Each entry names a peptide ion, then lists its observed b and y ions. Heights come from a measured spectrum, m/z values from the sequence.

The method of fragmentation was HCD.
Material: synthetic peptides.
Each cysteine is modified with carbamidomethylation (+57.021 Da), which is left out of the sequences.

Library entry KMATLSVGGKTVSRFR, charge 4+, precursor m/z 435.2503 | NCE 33
* mz=175.119; intensity=0.28; assignment=y1
* mz=317.523; intensity=0.02; assignment=y8³⁺
* mz=322.187; intensity=0.03; assignment=y2
* mz=331.180; intensity=0.01; assignment=b3
* mz=336.530; intensity=0.09; assignment=y9³⁺
* mz=369.552; intensity=0.05; assignment=y10³⁺
* mz=383.222; intensity=0.08; assignment=y6²⁺
* mz=398.563; intensity=0.02; assignment=y11³⁺
* mz=423.231; intensity=0.03; assignment=b9²⁺
* mz=432.228; intensity=0.11; assignment=b4
* mz=436.258; intensity=0.02; assignment=y12³⁺
* mz=447.269; intensity=0.03; assignment=y7²⁺
* mz=475.780; intensity=0.11; assignment=y8²⁺
* mz=493.619; intensity=0.02; assignment=y14³⁺
* mz=504.291; intensity=1.00; assignment=y9²⁺
* mz=537.300; intensity=0.02; assignment=y15³⁺
* mz=545.312; intensity=0.10; assignment=b5
* mz=553.825; intensity=0.24; assignment=y10²⁺
* mz=587.337; intensity=0.02; assignment=b12²⁺
* mz=597.341; intensity=0.36; assignment=y11²⁺
* mz=632.344; intensity=0.08; assignment=b6
* mz=653.883; intensity=0.09; assignment=y12²⁺
* mz=704.407; intensity=0.07; assignment=y13²⁺
* mz=731.412; intensity=0.02; assignment=b7
* mz=739.926; intensity=0.04; assignment=y14²⁺
* mz=765.437; intensity=0.01; assignment=y6

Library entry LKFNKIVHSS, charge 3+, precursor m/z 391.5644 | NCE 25
* mz=106.050; intensity=0.08; assignment=y1
* mz=193.082; intensity=0.23; assignment=y2
* mz=242.186; intensity=0.12; assignment=b2
* mz=271.650; intensity=0.07; assignment=y5²⁺
* mz=316.200; intensity=0.04; assignment=b5²⁺
* mz=330.141; intensity=0.16; assignment=y3
* mz=335.698; intensity=0.03; assignment=y6²⁺
* mz=372.742; intensity=0.06; assignment=b6²⁺
* mz=389.255; intensity=0.04; assignment=b3
* mz=392.719; intensity=0.07; assignment=y7²⁺
* mz=422.276; intensity=0.02; assignment=b7²⁺
* mz=429.209; intensity=0.33; assignment=y4
* mz=466.253; intensity=0.95; assignment=y8²⁺
* mz=490.806; intensity=0.27; assignment=b8²⁺
* mz=503.298; intensity=0.07; assignment=b4
* mz=530.301; intensity=1.00; assignment=y9²⁺
* mz=534.322; intensity=0.07; assignment=b9²⁺
* mz=542.293; intensity=0.22; assignment=y5
* mz=631.393; intensity=0.16; assignment=b5
* mz=670.388; intensity=0.10; assignment=y6
* mz=784.431; intensity=0.07; assignment=y7
* mz=931.500; intensity=0.06; assignment=y8

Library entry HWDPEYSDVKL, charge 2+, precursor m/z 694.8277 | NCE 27
* mz=132.102; intensity=0.04; assignment=y1
* mz=260.197; intensity=0.53; assignment=y2
* mz=324.146; intensity=0.62; assignment=b2
* mz=359.265; intensity=0.30; assignment=y3
* mz=439.172; intensity=0.52; assignment=b3
* mz=665.268; intensity=0.18; assignment=b5
* mz=828.331; intensity=0.17; assignment=b6
* mz=950.483; intensity=0.65; assignment=y8
* mz=1030.390; intensity=0.88; assignment=b8
* mz=1065.510; intensity=0.59; assignment=y9
* mz=1129.458; intensity=1.00; assignment=b9
* mz=1251.589; intensity=0.36; assignment=y10

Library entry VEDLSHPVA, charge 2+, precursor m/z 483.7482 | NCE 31
* mz=189.123; intensity=0.07; assignment=y2
* mz=229.118; intensity=0.69; assignment=b2
* mz=286.176; intensity=0.59; assignment=y3
* mz=344.145; intensity=0.26; assignment=b3
* mz=423.235; intensity=0.22; assignment=y4
* mz=510.267; intensity=0.28; assignment=y5
* mz=623.351; intensity=0.22; assignment=y6
* mz=681.320; intensity=0.06; assignment=b6
* mz=738.378; intensity=1.00; assignment=y7
* mz=778.373; intensity=0.12; assignment=b7
* mz=867.421; intensity=0.63; assignment=y8

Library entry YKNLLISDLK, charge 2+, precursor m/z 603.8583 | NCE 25
* mz=147.113; intensity=0.09; assignment=y1
* mz=260.197; intensity=0.44; assignment=y2
* mz=292.166; intensity=0.45; assignment=b2
* mz=375.224; intensity=0.03; assignment=y3
* mz=406.208; intensity=0.10; assignment=b3
* mz=462.256; intensity=0.19; assignment=y4
* mz=519.293; intensity=0.09; assignment=b4
* mz=522.327; intensity=0.24; assignment=y9²⁺
* mz=575.340; intensity=0.22; assignment=y5
* mz=632.377; intensity=0.10; assignment=b5
* mz=688.424; intensity=0.28; assignment=y6
* mz=745.461; intensity=0.11; assignment=b6
* mz=801.508; intensity=0.19; assignment=y7
* mz=832.493; intensity=0.02; assignment=b7
* mz=915.551; intensity=1.00; assignment=y8
* mz=947.520; intensity=0.30; assignment=b8
* mz=1043.646; intensity=0.02; assignment=y9
* mz=1060.604; intensity=0.06; assignment=b9

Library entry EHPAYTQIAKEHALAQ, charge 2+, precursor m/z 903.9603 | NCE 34
* mz=147.076; intensity=0.09; assignment=y1
* mz=218.114; intensity=0.09; assignment=y2
* mz=267.109; intensity=1.00; assignment=b2
* mz=331.198; intensity=0.02; assignment=y3
* mz=364.162; intensity=0.08; assignment=b3
* mz=402.235; intensity=0.02; assignment=y4
* mz=435.199; intensity=0.09; assignment=b4
* mz=539.294; intensity=0.10; assignment=y5
* mz=598.262; intensity=0.05; assignment=b5
* mz=668.336; intensity=0.04; assignment=y6
* mz=686.865; intensity=0.02; assignment=y12²⁺
* mz=699.310; intensity=0.02; assignment=b6
* mz=722.383; intensity=0.02; assignment=y13²⁺
* mz=738.865; intensity=0.01; assignment=b13²⁺
* mz=770.910; intensity=0.09; assignment=y14²⁺
* mz=795.407; intensity=0.01; assignment=b14²⁺
* mz=796.431; intensity=0.08; assignment=y7
* mz=827.368; intensity=0.03; assignment=b7
* mz=830.926; intensity=0.02; assignment=b15²⁺
* mz=867.468; intensity=0.12; assignment=y8
* mz=940.452; intensity=0.03; assignment=b8
* mz=980.552; intensity=0.06; assignment=y9
* mz=1011.489; intensity=0.01; assignment=b9
* mz=1108.611; intensity=0.04; assignment=y10
* mz=1139.584; intensity=0.07; assignment=b10
* mz=1209.659; intensity=0.08; assignment=y11
* mz=1268.627; intensity=0.01; assignment=b11
* mz=1372.722; intensity=0.05; assignment=y12
* mz=1443.759; intensity=0.03; assignment=y13
* mz=1540.812; intensity=0.22; assignment=y14

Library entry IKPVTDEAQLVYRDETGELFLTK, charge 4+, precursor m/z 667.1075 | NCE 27
* mz=147.113; intensity=0.04; assignment=y1
* mz=242.186; intensity=0.21; assignment=b2
* mz=248.160; intensity=0.10; assignment=y2
* mz=327.695; intensity=0.02; assignment=b6²⁺
* mz=361.245; intensity=0.05; assignment=y3
* mz=392.216; intensity=0.06; assignment=b7²⁺
* mz=427.735; intensity=0.08; assignment=b8²⁺
* mz=438.307; intensity=0.01; assignment=b4
* mz=454.758; intensity=0.01; assignment=y8²⁺
* mz=491.764; intensity=0.10; assignment=b9²⁺
* mz=508.313; intensity=0.08; assignment=y4
* mz=524.275; intensity=0.02; assignment=y13³⁺
* mz=539.355; intensity=0.02; assignment=b5
* mz=548.306; intensity=0.05; assignment=b10²⁺
* mz=561.970; intensity=0.02; assignment=y14³⁺
* mz=604.656; intensity=0.02; assignment=y15³⁺
* mz=621.397; intensity=0.08; assignment=y5
* mz=654.382; intensity=0.04; assignment=b6
* mz=654.843; intensity=0.06; assignment=y11²⁺
* mz=736.375; intensity=0.59; assignment=y12²⁺
* mz=743.374; intensity=0.02; assignment=y19³⁺
* mz=750.440; intensity=0.03; assignment=y6
* mz=783.425; intensity=0.14; assignment=b7
* mz=785.909; intensity=1.00; assignment=y13²⁺
* mz=807.461; intensity=0.09; assignment=y7
* mz=808.748; intensity=0.26; assignment=y21³⁺
* mz=842.451; intensity=0.88; assignment=y14²⁺
* mz=851.446; intensity=0.03; assignment=y22³⁺
* mz=854.462; intensity=0.16; assignment=b8
* mz=879.457; intensity=0.04; assignment=b15²⁺
* mz=906.481; intensity=0.29; assignment=y15²⁺
* mz=908.509; intensity=0.04; assignment=y8
* mz=929.981; intensity=0.02; assignment=b16²⁺
* mz=941.999; intensity=0.08; assignment=y16²⁺
* mz=958.492; intensity=0.01; assignment=b17²⁺
* mz=982.520; intensity=0.22; assignment=b9
* mz=1006.520; intensity=0.02; assignment=y17²⁺
* mz=1023.013; intensity=0.02; assignment=b18²⁺
* mz=1064.034; intensity=0.02; assignment=y18²⁺
* mz=1095.604; intensity=0.05; assignment=b10
* mz=1114.558; intensity=0.09; assignment=y19²⁺
* mz=1152.578; intensity=0.01; assignment=y10
* mz=1164.092; intensity=0.01; assignment=y20²⁺

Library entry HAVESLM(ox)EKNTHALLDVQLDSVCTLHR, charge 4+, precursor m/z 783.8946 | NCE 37
* mz=175.119; intensity=0.58; assignment=y1
* mz=209.103; intensity=1.00; assignment=b2
* mz=308.172; intensity=0.25; assignment=b3
* mz=312.178; intensity=0.23; assignment=y2
* mz=343.674; intensity=0.10; assignment=y5²⁺
* mz=425.262; intensity=0.07; assignment=y3
* mz=437.214; intensity=0.17; assignment=b4
* mz=465.222; intensity=0.21; assignment=b12³⁺
* mz=488.902; intensity=0.30; assignment=b13³⁺
* mz=524.246; intensity=0.11; assignment=b5
* mz=526.310; intensity=0.26; assignment=y4
* mz=526.596; intensity=0.16; assignment=b14³⁺
* mz=564.291; intensity=0.06; assignment=b15³⁺
* mz=602.633; intensity=0.63; assignment=b16³⁺
* mz=614.809; intensity=0.06; assignment=y10²⁺
* mz=626.328; intensity=0.09; assignment=y16³⁺
* mz=628.801; intensity=0.06; assignment=b11²⁺
* mz=635.656; intensity=0.07; assignment=b17³⁺
* mz=637.330; intensity=0.14; assignment=b6
* mz=678.342; intensity=0.10; assignment=b18³⁺
* mz=686.340; intensity=0.88; assignment=y5
* mz=697.330; intensity=0.15; assignment=b12²⁺
* mz=732.849; intensity=0.18; assignment=b13²⁺
* mz=785.409; intensity=0.26; assignment=y6
* mz=789.391; intensity=0.15; assignment=b14²⁺
* mz=845.933; intensity=0.07; assignment=b15²⁺
* mz=872.441; intensity=0.76; assignment=y7
* mz=903.446; intensity=0.32; assignment=b16²⁺
* mz=913.408; intensity=0.07; assignment=b8
* mz=952.980; intensity=0.11; assignment=b17²⁺
* mz=987.468; intensity=0.89; assignment=y8
* mz=1017.010; intensity=0.07; assignment=b18²⁺
* mz=1041.503; intensity=0.07; assignment=b9
* mz=1100.552; intensity=0.53; assignment=y9
* mz=1174.581; intensity=0.07; assignment=b21²⁺
* mz=1228.610; intensity=0.19; assignment=y10
* mz=1256.594; intensity=0.05; assignment=b11